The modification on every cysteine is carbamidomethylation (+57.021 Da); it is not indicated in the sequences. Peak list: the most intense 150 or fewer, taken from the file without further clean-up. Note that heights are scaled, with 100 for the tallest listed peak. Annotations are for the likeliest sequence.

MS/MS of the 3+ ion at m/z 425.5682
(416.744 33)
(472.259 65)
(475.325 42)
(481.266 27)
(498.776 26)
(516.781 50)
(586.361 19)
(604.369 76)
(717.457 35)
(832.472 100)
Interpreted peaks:
y4+: 475.325
y5+: 604.369
y6+: 717.457
y7++: 416.744
y8++: 481.266
y9++: 516.781
y5-H2O+: 586.361
y8-H2O++: 472.259
Shortlist:
#1 ELAEDIESLKK (prob. 0.99)
PTMs: none
Monoisotopic mass: 1273.6765 Da
Explained intensity: 73%
Bonds covered: 6 of 10
Observed mass: 1273.683 Da
Stretches of unproven order: E1-L2, S8-K11

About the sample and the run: Sample: Arabidopsis thaliana. Recorded for this sample: strain: Col-0; time: 2.5 weeks growth; medium: soil, 16 hour photoperiod. Proteolysis: trypsin. Acquired on Q Exactive.